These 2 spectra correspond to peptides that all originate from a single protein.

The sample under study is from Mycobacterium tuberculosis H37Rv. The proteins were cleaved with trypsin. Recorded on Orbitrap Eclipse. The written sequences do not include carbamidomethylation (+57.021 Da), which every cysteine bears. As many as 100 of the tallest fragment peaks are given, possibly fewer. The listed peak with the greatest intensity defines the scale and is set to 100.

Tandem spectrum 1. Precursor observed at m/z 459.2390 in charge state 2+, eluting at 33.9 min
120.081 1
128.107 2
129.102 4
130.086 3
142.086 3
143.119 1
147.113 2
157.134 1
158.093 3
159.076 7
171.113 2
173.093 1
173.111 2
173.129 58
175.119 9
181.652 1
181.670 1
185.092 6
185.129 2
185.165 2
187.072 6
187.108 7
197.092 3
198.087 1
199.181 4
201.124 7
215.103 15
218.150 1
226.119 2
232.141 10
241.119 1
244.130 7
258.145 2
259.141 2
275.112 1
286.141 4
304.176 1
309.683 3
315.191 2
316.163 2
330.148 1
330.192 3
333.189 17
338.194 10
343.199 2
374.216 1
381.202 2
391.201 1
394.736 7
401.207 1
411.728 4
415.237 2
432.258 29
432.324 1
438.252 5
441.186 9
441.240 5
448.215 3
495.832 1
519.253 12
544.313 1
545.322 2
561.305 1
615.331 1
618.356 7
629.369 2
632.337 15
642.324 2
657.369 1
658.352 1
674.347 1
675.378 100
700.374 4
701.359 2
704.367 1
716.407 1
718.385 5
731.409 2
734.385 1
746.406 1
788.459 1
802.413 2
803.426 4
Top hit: DAVLATDGR
Conf.: good, 85%
Next best: DAVLADTGR - speculative, 15%
The peaks leave doubt about the order of one residue pair.
Identified fragments for the leading candidate: 158.093 (y1-NH3) | 159.076 (a2) | 175.119 (y1) | 187.072 (b2) | 232.141 (y2) | 258.145 (a3) | 286.141 (b3) | 448.215 (y4) | 519.253 (y5) | 632.337 (y6) | 731.409 (y7)

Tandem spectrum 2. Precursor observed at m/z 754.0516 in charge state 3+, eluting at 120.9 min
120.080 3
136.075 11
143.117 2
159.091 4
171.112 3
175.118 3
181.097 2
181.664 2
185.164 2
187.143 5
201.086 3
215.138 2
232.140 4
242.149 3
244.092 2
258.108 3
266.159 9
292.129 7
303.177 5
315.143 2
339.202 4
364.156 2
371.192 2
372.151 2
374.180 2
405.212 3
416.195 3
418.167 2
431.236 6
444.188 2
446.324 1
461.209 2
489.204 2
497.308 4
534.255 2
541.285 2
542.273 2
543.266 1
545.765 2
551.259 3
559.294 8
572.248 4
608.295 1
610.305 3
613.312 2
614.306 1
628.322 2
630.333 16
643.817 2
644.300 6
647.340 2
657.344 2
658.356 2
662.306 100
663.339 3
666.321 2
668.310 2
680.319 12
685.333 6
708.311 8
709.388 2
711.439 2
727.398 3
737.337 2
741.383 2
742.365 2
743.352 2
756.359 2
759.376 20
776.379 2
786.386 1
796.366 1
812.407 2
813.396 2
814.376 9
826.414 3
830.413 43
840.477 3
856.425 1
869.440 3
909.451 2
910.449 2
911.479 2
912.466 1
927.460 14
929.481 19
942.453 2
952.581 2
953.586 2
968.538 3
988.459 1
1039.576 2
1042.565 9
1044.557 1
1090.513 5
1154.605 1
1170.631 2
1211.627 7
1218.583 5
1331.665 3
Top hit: AADWQLEIYQLVAEAQQAGR
Conf.: firm, 99%
Identified fragments: 136.075 (imm Y) | 143.117 (internal VA-CO) | 159.091 (imm W) | 171.112 (internal VA) | 175.118 (y1) | 201.086 (internal AE) | 232.140 (y2) | 242.149 (internal QL) | 258.108 (b3) | 292.129 (internal YQ) | 303.177 (y3) | 315.143 (internal WQ) | 371.192 (internal QLE) | 405.212 (internal IYQ) | 416.195 (a4) | 431.236 (y4) | 444.188 (b4) | 534.255 (internal EIYQ) | 542.273 (y5-NH3) | 559.294 (y5) | 572.248 (b5) | 613.312 (y6-NH3) | 630.333 (y6) | 668.310 (b6-NH3) | 685.333 (b6) | 759.376 (y7) | 796.366 (b7-H2O) | 812.407 (y8-H2O) | 813.396 (y8-NH3) | 814.376 (b7) | 830.413 (y8) | 909.451 (b8-H2O) | 910.449 (b8-H2O 13C) | 911.479 (y9-H2O) | 912.466 (y9-NH3) | 927.460 (b8) | 929.481 (y9) | 1042.565 (y10) | 1090.513 (b9) | 1170.631 (y11) | 1218.583 (b10) | 1331.665 (b11)

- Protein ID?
  Probable cytoplasmic peptidase PepQ (pepQ, I6YDN6).

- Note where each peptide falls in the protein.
  DAVLATDGR (51-59), AADWQLEIYQLVAEAQQAGR (242-261).

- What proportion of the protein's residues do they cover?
  The peptides include 29 of the 372 residues of the protein (8%).